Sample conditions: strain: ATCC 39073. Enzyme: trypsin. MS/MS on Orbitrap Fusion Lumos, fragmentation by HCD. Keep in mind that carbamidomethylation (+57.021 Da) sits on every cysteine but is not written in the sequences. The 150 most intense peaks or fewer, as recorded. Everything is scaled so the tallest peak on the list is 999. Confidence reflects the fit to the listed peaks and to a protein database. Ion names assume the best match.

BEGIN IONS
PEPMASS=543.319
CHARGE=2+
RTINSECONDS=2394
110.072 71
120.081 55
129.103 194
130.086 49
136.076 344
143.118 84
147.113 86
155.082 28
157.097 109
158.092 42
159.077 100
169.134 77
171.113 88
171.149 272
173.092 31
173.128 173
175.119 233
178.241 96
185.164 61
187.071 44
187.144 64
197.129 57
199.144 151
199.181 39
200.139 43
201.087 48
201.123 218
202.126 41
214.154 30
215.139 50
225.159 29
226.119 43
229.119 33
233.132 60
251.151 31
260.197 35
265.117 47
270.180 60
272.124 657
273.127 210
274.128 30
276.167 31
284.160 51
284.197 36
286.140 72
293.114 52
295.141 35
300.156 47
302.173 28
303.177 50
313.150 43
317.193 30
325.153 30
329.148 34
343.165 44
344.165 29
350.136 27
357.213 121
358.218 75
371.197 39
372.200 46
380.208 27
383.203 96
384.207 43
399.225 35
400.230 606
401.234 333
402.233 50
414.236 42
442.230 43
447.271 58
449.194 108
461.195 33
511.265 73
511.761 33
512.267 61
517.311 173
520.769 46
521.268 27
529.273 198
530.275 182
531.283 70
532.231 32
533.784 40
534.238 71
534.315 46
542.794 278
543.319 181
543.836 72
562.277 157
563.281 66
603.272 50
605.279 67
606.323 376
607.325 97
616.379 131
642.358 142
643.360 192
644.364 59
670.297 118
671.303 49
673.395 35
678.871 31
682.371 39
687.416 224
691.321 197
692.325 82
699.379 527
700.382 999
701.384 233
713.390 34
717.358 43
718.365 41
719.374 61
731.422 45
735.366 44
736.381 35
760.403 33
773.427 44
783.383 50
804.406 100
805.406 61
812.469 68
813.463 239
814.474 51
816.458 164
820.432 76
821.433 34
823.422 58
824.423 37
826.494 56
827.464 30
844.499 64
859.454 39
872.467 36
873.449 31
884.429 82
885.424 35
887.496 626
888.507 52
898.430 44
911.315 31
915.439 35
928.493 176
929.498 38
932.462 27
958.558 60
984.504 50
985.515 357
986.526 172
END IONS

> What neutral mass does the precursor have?
1084.623 Da, which is the difference m/z − 1.00728 multiplied by 2.

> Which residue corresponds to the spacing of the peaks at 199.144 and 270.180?
gap=71.036; residue=alanine (A); residue mass=71.037

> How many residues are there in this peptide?
It contains 11 residues.

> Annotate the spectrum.
ion	m/z
y9+	887.496
a2+	171.149
y1+	175.119
y7+	687.416
parent++	543.319
y5+	517.311
y8+	816.458
b2+	199.144
y6+	616.379
b3+	270.180
y9+ isotope	888.507
parent-H2O++	534.315
y1-NH3+	158.092
b4+	399.225
y3+	317.193

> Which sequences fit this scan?
VVAEAVSLAAR
Confidence: confident
Probable second peptide in the scan: VGDLGLEPGAR (2+), giving b2+ 157.097, b3+ 272.124, y3+ 303.177, y4+ 400.230, b5+ 442.230, y5+ 529.273, y6+ 642.358, y7+ 699.379, y8+ 812.469